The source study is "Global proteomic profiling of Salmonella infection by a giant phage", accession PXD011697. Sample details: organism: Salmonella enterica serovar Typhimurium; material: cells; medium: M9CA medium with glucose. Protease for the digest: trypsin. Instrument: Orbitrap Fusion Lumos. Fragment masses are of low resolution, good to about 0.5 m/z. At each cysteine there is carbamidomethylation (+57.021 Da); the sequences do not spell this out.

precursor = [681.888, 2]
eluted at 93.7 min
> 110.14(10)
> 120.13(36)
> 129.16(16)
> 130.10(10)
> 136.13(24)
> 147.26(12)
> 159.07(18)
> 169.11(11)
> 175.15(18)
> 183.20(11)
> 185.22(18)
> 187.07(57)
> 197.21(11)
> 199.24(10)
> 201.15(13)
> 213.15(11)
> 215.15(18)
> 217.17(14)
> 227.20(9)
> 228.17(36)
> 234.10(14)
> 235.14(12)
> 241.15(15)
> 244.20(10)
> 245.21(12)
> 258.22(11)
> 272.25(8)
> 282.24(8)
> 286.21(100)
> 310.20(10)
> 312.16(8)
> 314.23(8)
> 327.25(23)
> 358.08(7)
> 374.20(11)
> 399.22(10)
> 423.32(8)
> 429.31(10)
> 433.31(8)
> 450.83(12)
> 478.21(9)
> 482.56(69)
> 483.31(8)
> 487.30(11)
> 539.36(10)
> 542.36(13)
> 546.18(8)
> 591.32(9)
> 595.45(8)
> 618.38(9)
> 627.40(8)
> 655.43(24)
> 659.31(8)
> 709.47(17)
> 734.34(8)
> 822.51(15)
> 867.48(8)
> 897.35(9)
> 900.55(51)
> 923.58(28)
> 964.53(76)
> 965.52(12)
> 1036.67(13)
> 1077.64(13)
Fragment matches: {"b3": 286.21, "y8": 964.53, "y8++": 482.56, "b2": 187.07, "imm. Y": 136.13, "a2": 159.07, "y1-H2O": 129.16, "y9": 1077.64, "y8 isotope": 965.52, "y1": 147.26, "a3": 258.22, "b2-H2O": 169.11, "y2": 310.20, "b4": 399.22, "y9++ or a6": 539.36, "b5-H2O": 478.21, "y7": 867.48, "y3": 423.32}
Top candidate: DAVLPAIM[Oxidation]LLYK (prob. 0.99)
Chemical formula: C64H107N13O17S | Matched intensity: 43% | Bond coverage: 7 of 11 | Order not fixed by the main ion series: D1-A2, A6-L9